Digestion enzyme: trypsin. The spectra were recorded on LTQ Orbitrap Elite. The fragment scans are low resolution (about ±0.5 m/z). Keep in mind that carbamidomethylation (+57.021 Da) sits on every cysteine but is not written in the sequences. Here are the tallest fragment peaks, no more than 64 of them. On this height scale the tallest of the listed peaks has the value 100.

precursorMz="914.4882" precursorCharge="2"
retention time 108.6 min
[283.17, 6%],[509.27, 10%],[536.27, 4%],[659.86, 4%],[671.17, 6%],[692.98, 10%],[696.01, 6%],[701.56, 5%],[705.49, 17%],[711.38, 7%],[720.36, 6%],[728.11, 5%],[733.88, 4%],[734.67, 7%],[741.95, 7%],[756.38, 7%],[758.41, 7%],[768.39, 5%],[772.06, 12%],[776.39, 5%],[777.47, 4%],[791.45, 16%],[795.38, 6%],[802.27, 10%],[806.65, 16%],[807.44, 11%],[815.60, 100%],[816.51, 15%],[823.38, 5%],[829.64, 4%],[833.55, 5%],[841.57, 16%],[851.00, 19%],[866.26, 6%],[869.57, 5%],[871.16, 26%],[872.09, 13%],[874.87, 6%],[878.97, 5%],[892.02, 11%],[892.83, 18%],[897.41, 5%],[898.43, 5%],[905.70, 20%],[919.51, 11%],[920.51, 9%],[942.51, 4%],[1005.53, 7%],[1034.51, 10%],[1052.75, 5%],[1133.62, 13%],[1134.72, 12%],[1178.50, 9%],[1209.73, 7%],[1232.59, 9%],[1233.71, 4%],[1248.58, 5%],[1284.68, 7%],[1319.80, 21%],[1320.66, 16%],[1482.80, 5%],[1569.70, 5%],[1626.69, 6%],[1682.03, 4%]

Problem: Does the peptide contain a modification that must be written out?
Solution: No.

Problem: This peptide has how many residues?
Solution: Length: 16 residues.

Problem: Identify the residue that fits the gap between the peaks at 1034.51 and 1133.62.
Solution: The gap comes to 99.11. The residue that fits is valine (V), residue mass 99.07.

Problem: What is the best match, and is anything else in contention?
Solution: PTPNVSVVDLTCRLEK
Match confidence: 0.99
Close rivals: none in contention

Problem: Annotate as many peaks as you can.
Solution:
ion	m/z
b5	509.27
y5	705.49
b8-H2O	776.39
y6 or y14-H2O++	806.65
y14++	815.60
b15++	841.57
y15++	866.26
parent-H2O++	905.70
y7	919.51
b10-NH3	1005.53
y8	1034.51
y9	1133.62
y10	1232.59
y10 isotope	1233.71
y11	1319.80
y11 isotope	1320.66
b15	1682.03

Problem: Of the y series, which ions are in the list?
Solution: y5, y7, y8, y9, y10, y11, y14 and y15.

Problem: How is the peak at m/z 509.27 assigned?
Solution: The ion b5 accounts for m/z 509.27: the first 5 residues (PTPNV), charge 1+.